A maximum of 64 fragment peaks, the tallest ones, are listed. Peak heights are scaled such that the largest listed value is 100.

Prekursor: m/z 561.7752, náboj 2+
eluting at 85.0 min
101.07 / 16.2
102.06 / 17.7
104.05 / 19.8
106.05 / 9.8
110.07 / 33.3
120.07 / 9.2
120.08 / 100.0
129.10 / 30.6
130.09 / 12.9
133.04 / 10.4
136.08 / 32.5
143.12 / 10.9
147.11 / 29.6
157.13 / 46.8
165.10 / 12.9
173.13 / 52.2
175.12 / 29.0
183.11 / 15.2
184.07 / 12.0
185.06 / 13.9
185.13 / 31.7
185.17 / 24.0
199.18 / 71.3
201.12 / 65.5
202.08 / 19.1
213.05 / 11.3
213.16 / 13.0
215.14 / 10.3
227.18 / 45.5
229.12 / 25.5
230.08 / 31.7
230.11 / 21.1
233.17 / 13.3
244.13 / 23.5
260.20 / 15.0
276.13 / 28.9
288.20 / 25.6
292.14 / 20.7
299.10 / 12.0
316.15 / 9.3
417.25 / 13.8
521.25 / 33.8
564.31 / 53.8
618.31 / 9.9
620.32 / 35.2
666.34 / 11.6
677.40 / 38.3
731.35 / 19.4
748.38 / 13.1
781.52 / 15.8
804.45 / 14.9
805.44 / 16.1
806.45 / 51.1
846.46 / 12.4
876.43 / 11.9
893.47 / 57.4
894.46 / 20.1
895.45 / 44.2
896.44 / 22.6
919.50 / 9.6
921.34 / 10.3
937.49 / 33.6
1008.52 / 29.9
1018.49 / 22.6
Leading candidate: NDSELFELR
How sure: 99%
Not ruled out: nothing close
Mods: none | Molecular formula: C48H75N13O18 | Precursor mass error: +0.5 ppm | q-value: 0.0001 | Precursor neutral mass: 1121.536 Da | Residues the ladder does not order: N1-D2
Annotated peaks: 175.12 -> y1+ | 288.20 -> y2+ | 417.25 -> y3+ | 564.31 -> y4+ | 677.40 -> y5+ | 806.45 -> y6+ | 893.47 -> y7+ | 230.08 -> b2+ | 213.05 -> b2-NH3+ | 299.10 -> b3-H2O+ | 202.08 -> a2+ | 102.06 -> E immonium | 120.08 -> F immonium

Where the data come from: Digestion of the proteins employed trypsin. These are HCD spectra.